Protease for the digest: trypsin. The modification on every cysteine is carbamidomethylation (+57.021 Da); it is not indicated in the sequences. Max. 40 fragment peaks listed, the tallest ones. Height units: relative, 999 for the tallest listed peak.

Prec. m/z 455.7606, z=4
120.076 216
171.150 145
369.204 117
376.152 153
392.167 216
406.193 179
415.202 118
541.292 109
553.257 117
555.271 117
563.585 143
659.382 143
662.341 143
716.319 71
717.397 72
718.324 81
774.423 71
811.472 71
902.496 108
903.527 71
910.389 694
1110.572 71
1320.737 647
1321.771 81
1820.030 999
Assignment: VVSTLPIAHQDWLRGK 90%
Elemental formula: C83H134N24O22
Calculated monoisotopic mass: 1819.0105 Da
Mass error: +1.6 ppm
Precursor neutral mass: 1819.013 Da
Residues whose order the peaks leave open: S3-T4, P6-I7, A8-H9, W12-K16
Matched peaks:
a2: 171.150
y14+++: 541.292
y5: 659.382
y12++: 717.397
y6: 774.423
y7: 902.496
y9: 1110.572
y11: 1320.737